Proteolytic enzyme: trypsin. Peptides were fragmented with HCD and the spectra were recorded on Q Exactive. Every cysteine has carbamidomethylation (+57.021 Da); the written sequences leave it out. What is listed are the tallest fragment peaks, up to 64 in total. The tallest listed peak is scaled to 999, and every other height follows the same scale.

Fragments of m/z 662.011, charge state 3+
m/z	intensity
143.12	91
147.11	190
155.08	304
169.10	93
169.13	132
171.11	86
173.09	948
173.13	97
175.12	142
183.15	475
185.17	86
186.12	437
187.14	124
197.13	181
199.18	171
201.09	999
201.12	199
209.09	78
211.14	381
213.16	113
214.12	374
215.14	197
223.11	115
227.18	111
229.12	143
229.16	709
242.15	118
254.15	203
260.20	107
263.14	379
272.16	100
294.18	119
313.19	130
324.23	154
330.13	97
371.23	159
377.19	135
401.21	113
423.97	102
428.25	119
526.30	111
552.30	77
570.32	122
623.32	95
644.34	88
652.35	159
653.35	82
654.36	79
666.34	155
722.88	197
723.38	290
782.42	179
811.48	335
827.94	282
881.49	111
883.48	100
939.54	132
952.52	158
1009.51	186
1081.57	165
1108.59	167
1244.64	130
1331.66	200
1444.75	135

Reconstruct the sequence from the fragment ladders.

The precursor has m/z 662.011 and charge 3+, which gives a neutral mass of 1983.011 Da.

y series, reading in from the C-terminus, initial value water plus a proton (19.018):
y1 147.11: +128.09 = K
y2 260.20: +113.09 = L/I
y4 526.30: +266.10 = a gap that could be E + H
y5 654.36: +128.06 = Q
y6 782.42: +128.06 = Q
y7 881.49: +99.07 = V
y8 952.52: +71.03 = A
y9 1081.57: +129.05 = E
y10 1244.64: +163.07 = Y
y11 1331.66: +87.02 = S
y12 1444.75: +113.09 = L/I
MH+ exceeds the last y ion by 539.27, corresponding to an unassigned stretch

b series, read from the N-terminus, beginning at a proton (1.007):
b2 201.09: +200.08 = a gap that could be A + E
b3 330.13: +129.04 = E
b? 653.35: +323.22 = an unassigned stretch

From b 330.13, y 1444.75 and the neutral mass: 210.15 = a gap that could be L/I + P

Putting the steps together: {200.08}E{210.15}LSYEAVQQ{266.10}LK. This is not a full sequence. Leu and Ile weigh the same, so both are written L.

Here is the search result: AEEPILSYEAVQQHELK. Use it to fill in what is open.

200.08 Da is AE, whose residues add up to 200.080.
210.15 Da is PI, whose residues add up to 210.137.
266.10 Da is HE, whose residues add up to 266.102.
Whole peptide: calculated 1982.995 Da, measured 1983.011.

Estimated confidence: very high
Peak identities: y1 at 147.11, a2 at 173.09, b2 at 201.09, y2 at 260.20, int PIL at 324.23, b3 at 330.13, y3-H2O at 371.23, y4 at 526.30, y14 3+ at 552.30, b6 at 653.35, y5 at 654.36, y11 2+ at 666.34, y12 2+ at 722.88, y12 2+ M+1 at 723.38, y6 at 782.42, y14 2+ at 827.94, y7 at 881.49, y8 at 952.52, y9 at 1081.57, y10 at 1244.64, y11 at 1331.66, y12 at 1444.75